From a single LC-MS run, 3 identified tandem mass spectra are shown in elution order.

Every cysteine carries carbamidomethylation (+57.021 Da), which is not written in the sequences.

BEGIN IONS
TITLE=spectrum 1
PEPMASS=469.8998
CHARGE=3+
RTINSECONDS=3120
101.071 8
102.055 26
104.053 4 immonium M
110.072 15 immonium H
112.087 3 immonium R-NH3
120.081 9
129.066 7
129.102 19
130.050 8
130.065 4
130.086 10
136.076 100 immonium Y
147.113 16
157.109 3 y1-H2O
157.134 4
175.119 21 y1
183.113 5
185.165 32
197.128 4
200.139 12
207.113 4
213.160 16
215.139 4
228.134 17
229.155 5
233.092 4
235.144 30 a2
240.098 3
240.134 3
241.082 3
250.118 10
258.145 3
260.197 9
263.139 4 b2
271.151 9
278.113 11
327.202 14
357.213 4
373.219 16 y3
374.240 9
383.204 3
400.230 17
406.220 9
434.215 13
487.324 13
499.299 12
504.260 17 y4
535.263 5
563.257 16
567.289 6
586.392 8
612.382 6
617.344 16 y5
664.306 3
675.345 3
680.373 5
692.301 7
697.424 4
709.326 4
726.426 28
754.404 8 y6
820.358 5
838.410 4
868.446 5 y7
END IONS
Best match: YVNYNHIMPTR (prob. 98%)
Another precursor seems to contribute: RNYEEQVINLK, 3+, precursor 469.25. Ions: y1 147.11, y2 260.20, b2 271.15, y3 374.24, b3 434.22, y4 487.32, b4 563.26, y5 586.39, b5 692.30, b6 820.36

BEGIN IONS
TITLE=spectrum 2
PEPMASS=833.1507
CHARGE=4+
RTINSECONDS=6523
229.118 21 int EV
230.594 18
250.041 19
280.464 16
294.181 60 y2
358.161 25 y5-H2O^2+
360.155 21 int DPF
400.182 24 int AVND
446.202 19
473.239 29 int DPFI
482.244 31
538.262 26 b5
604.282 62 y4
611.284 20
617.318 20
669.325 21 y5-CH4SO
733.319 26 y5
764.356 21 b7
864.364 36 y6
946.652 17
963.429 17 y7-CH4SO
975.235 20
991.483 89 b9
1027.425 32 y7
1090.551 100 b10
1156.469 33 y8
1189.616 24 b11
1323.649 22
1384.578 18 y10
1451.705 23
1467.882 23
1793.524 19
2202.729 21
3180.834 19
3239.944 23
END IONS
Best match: ASLEHPEVQVVAVNDPFIDLEYMEYM[Oxidation]FK (prob. 90%)

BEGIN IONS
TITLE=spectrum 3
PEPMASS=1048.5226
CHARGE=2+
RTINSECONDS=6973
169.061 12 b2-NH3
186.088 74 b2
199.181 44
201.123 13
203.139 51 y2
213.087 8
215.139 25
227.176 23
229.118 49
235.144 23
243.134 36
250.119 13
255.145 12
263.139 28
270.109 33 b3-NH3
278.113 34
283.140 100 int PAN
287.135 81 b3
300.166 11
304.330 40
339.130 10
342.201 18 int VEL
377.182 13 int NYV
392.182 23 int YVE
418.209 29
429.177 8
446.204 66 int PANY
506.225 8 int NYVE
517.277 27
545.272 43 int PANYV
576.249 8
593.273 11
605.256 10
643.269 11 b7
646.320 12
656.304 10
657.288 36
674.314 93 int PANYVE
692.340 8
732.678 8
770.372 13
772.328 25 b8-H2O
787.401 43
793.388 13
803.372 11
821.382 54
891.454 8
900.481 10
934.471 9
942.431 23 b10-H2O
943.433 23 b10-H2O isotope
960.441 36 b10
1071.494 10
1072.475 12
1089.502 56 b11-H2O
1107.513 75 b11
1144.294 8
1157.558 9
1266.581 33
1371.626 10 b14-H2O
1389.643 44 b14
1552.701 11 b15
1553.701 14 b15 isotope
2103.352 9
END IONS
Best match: GQTPDGSFGLFPANYVELIA (prob. 90%)

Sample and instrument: The protein sample was treated with trypsin for digestion. Tandem mass spectra were obtained on Q Exactive.